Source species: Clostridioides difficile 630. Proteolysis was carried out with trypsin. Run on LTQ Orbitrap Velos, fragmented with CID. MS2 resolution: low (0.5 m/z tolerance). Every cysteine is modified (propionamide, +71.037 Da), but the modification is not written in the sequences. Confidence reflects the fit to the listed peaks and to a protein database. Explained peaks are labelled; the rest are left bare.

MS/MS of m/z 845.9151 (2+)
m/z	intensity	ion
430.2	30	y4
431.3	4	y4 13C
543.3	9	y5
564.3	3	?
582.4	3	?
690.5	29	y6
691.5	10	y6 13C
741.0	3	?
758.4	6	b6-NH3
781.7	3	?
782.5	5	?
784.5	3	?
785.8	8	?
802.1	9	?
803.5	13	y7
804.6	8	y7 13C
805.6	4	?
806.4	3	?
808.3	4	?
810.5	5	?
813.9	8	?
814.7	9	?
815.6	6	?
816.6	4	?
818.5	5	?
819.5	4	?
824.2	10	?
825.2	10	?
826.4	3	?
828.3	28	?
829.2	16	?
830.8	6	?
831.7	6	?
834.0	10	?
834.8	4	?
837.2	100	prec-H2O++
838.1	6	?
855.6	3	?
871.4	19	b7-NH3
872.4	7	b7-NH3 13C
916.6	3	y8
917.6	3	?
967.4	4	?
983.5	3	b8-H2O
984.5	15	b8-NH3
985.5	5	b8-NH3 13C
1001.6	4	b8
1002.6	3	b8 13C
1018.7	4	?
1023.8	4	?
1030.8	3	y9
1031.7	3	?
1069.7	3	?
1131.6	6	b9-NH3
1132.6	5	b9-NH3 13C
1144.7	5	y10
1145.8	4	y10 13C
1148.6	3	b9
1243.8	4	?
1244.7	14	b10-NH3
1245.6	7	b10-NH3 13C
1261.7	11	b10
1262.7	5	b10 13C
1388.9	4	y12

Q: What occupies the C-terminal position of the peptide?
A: R, arginine.

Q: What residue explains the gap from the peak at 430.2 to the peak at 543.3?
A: Peak-to-peak difference 113.1; matches leucine or isoleucine (L/I), residue mass 113.1.

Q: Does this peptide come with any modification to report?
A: No, none to report.

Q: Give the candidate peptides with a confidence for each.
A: QCEDNNIIFIGPTR (high)

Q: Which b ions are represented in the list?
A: b8, b9 and b10.

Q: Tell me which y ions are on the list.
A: y4, y5, y6, y7, y8, y9, y10 and y12.